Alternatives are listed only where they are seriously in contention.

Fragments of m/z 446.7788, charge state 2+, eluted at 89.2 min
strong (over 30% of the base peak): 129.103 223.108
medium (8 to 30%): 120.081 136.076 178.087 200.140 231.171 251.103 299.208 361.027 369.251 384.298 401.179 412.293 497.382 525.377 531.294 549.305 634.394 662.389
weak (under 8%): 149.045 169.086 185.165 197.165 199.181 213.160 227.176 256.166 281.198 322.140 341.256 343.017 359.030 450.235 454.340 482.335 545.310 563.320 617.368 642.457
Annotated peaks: immonium Y at 136.076 | internal-LL-CO at 199.181 | internal-AK at 200.140 | y2-H2O at 213.160 | a2 at 223.108 | internal-LL at 227.176 | y2 at 231.171 | b2 at 251.103 | internal-AKV at 299.208 | b3 at 322.140 | internal-KVL at 341.256 | internal-AKVL at 412.293 | b4 at 450.235 | internal-KVLL at 454.340 | b5-H2O at 531.294 | b5 at 549.305 | a6 at 634.394 | y6 at 642.457 | b6 at 662.389
Peptide: SYAKVLLV (confidence 0.99)
Mods: none
Chemical formula: C43H73N9O11
Monoisotopic mass: 891.5430 Da
Mass error: +0.1 ppm
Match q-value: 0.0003
Observed mass: 891.543 Da

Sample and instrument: Sample origin: Homo sapiens. Sample details: material: lung tumor tissue; clinical group: non-small cell lung carcinoma; extract: MHC class I immunoprecipitation (W6/32), eluted peptides. The samples were not digested with a protease. Measured on orbitrap.